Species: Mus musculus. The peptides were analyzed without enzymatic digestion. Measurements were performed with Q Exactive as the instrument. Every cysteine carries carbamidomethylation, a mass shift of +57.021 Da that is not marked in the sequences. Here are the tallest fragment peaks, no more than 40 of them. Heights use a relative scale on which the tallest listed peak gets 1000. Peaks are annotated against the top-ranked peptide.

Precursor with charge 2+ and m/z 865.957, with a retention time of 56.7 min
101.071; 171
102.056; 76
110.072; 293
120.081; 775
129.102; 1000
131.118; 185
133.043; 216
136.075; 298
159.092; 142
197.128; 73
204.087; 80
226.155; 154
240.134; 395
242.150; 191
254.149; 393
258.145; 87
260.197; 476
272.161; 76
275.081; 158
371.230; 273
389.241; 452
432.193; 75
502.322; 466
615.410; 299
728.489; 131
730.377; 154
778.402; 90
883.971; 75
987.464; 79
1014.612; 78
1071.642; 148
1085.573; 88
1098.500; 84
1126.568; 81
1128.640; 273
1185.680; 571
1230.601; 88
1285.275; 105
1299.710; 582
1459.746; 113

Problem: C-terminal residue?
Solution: Leucine or isoleucine, written L/I.

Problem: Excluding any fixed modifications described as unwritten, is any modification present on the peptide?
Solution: No modifications to list.

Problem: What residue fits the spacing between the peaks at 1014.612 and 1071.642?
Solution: The peaks are 57.030 apart, matching glycine (G) with residue mass 57.021.

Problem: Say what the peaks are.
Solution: y2 (260.20) | y3 (389.24) | y4 (502.32) | y5 (615.41) | y6 (728.49) | y10 (1014.61) | y11 (1071.64) | y12 (1128.64) | y13 (1185.68) | y14 (1299.71) | y15 (1459.75) | y15++ (730.38) | b3 (272.16) | b4 (432.19) | y3-H2O (371.23) | y16-NH3++ (778.40) | b3-H2O (254.15) | b13-H2O (1098.50) | int(EK-H2O) (240.13) | int(EK) (258.15) | int(CN) (275.08) | imm. E (102.06) | imm. C(cam) (133.04)

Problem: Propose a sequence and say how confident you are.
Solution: ASICNGGGGASALLIEKL
Match probability: 0.99

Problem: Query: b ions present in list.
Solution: b3 and b4.

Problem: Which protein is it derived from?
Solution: Acetyl-CoA acetyltransferase, mitochondrial (Acat1, Q8QZT1), residues 407 to 424.